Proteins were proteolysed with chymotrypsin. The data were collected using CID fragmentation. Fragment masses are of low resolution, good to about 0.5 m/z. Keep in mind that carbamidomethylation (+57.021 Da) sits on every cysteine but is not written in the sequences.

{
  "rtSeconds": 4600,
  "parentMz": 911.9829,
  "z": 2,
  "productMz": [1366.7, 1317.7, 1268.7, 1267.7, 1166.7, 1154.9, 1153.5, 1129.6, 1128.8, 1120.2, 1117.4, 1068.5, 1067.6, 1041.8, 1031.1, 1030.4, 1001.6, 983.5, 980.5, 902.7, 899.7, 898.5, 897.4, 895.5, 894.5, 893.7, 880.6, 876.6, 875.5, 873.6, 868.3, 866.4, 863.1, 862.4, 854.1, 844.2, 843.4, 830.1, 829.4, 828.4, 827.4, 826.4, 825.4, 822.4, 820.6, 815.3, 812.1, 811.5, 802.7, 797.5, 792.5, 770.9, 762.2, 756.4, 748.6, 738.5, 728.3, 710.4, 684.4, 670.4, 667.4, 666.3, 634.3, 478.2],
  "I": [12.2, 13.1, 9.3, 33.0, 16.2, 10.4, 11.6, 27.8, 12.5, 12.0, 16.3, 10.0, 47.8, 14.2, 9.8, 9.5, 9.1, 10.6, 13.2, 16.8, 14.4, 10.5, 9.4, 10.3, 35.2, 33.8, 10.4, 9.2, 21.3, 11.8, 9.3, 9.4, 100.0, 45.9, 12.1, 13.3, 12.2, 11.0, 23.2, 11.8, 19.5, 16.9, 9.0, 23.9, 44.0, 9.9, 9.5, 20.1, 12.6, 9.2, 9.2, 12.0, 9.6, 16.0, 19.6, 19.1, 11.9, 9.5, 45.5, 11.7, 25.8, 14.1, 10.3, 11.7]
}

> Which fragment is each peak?
634.3 -> y6+, 822.4 -> y8+ +ST, 893.7 -> y9+ +A, 980.5 -> y10+ +S, 1067.6 -> y11+ +S, 1166.7 -> y12+ +V, 1267.7 -> y13+ +T, 1366.7 -> y14+ +V, 756.4 -> b8+, 1001.6 -> b11+ +SSA, 1317.7 -> b14+ +STK, 738.5 -> b8-H2O+, 825.4 -> b9-H2O+, 983.5 -> b11-H2O+, 1068.5 -> y11+ isotope, 1268.7 -> y13+ isotope

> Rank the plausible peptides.
GQGTLVTVSSASTKGPSVF
Conf.: 99%
Close rivals: none

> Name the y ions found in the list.
y6, y8, y9, y10, y11, y12, y13 and y14.

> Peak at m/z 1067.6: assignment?
At m/z 1067.6 the ion is y11+, which denotes the last 11 residues (SSASTKGPSVF), charge 1+.

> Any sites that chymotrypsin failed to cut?
1: after L5.